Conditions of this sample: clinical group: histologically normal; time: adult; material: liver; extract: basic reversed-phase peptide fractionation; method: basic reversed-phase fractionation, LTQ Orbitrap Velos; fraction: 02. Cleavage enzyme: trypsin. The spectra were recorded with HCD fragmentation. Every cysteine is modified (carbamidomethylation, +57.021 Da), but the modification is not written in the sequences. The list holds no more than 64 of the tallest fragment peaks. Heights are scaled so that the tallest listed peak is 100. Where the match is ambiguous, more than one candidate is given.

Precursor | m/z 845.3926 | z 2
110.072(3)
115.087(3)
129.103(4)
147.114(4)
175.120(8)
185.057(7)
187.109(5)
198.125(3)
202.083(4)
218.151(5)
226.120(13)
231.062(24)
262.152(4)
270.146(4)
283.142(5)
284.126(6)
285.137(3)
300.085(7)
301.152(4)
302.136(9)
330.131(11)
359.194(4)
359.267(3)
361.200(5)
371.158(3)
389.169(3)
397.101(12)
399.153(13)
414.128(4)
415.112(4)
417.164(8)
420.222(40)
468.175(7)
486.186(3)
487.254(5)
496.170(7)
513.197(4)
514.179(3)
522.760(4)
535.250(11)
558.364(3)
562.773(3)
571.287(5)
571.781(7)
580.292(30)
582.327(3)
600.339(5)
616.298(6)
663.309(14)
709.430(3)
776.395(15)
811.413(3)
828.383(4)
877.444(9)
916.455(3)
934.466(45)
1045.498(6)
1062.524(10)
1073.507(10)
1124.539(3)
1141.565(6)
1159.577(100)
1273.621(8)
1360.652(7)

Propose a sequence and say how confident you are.
N(deam)DVSNPQGTLQDGTSR - confident, 99%

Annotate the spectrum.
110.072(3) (n/a)
115.087(3) (n/a)
129.103(4) (n/a)
147.114(4) (n/a)
175.120(8) (y1)
185.057(7) (n/a)
187.109(5) (int VS)
198.125(3) (int PQ-CO)
202.083(4) (int SN)
218.151(5) (n/a)
226.120(13) (int PQ)
231.062(24) (b2)
262.152(4) (y2)
270.146(4) (n/a)
283.142(5) (int PQG)
284.126(6) (n/a)
285.137(3) (n/a)
300.085(7) (n/a)
301.152(4) (int VSN)
302.136(9) (a3)
330.131(11) (b3)
359.194(4) (n/a)
359.267(3) (n/a)
361.200(5) (n/a)
371.158(3) (n/a)
389.169(3) (a4)
397.101(12) (n/a)
399.153(13) (b4-H2O)
414.128(4) (n/a)
415.112(4) (n/a)
417.164(8) (b4)
420.222(40) (y4)
468.175(7) (n/a)
486.186(3) (n/a)
487.254(5) (n/a)
496.170(7) (n/a)
513.197(4) (b5-H2O)
514.179(3) (b5-NH3)
522.760(4) (y10-H2O^2)
535.250(11) (y5)
558.364(3) (n/a)
562.773(3) (n/a)
571.287(5) (y11-H2O^2)
571.781(7) (y11-NH3^2)
580.292(30) (y11^2)
582.327(3) (n/a)
600.339(5) (n/a)
616.298(6) (n/a)
663.309(14) (y6)
709.430(3) (n/a)
776.395(15) (y7)
811.413(3) (n/a)
828.383(4) (n/a)
877.444(9) (y8)
916.455(3) (y9-H2O)
934.466(45) (y9)
1045.498(6) (y10-NH3)
1062.524(10) (y10)
1073.507(10) (n/a)
1124.539(3) (n/a)
1141.565(6) (y11-H2O)
1159.577(100) (y11)
1273.621(8) (y12)
1360.652(7) (y13)

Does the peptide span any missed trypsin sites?
No missed cleavages.